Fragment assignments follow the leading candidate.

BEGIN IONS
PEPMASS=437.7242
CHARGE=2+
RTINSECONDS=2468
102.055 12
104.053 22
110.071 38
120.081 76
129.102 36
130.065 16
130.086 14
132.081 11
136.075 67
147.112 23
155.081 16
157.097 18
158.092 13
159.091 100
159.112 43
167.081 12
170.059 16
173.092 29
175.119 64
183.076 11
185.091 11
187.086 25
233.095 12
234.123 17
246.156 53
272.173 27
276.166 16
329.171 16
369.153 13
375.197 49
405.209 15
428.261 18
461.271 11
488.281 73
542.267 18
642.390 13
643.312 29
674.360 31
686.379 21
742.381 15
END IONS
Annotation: 102.06 a1, 158.09 y1-NH3, 159.09 imm(W), 173.09 a2, 175.12 y1, 183.08 b2-H2O, 246.16 y2, 329.17 y5-NH3²⁺, 369.15 b3-H2O, 375.20 y3, 488.28 y4, 674.36 y5
Leading candidate: EAWLEAR - very high
Mass error: -0.7 ppm
Bond coverage: 5 of 6
Source protein: Fl(2)d-associated complex component (Flacc, Q9VWN4)
Protein's organism: Drosophila melanogaster

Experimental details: Sample: Drosophila melanogaster. Protease: trypsin. MS2 spectra: HCD, acquired on Q Exactive.